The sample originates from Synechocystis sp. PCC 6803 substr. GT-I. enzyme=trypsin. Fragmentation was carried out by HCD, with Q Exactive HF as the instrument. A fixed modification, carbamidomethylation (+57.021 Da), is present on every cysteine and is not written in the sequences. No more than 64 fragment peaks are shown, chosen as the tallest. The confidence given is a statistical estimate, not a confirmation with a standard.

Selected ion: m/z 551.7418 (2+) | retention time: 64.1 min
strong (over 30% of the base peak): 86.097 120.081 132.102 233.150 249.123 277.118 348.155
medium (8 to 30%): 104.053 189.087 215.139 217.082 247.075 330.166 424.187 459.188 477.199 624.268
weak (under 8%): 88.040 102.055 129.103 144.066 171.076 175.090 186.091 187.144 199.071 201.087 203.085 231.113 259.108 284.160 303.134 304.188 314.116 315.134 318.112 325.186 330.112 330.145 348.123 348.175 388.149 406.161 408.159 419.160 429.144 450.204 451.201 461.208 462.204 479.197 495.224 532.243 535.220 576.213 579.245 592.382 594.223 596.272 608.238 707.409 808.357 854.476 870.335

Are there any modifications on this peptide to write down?
Nope.

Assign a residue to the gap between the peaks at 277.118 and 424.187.
The match is phenylalanine (F): gap 147.069, residue mass 147.068.

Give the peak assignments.
y1 +L at 132.102; y2 +T at 233.150; y3 +D at 348.175; b2 +FE at 277.118; b3 +F at 424.187; b5 +EA at 624.268; b7 +MD at 870.335; y2-H2O at 215.139; y3-H2O at 330.166; y4-H2O at 461.208; y5-H2O at 532.243; y7-H2O at 808.357; b2-H2O at 259.108; b4-H2O at 535.220; a2 at 249.123; a5 at 596.272; int AM-CO at 175.090; int DT-CO at 189.087; int DT-H2O at 199.071; int EA at 201.087; int AM at 203.085; int DT at 217.082; int MD at 247.075; int AMD at 318.112; int MDT-H2O at 330.112; int FEA-H2O at 330.145; int MDT at 348.123; int FEA at 348.155; int EFE-H2O at 388.149; int EFE at 406.161; int AMDT at 419.160; int EFEA at 477.199; int FEAM at 479.197; imm L/I at 86.097; imm D at 88.040; imm E at 102.055; imm M at 104.053; imm F at 120.081

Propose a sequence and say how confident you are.
#1 FEFEAMDTL (confident, 98%)

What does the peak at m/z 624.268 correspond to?
m/z 624.268 is labelled b5, which refers to the first 5 residues (FEFEA), charge 1+.

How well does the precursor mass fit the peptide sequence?
The calculated m/z comes out at 551.7417, for an error of +0.2 ppm.

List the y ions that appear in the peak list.
y1, y2 and y3.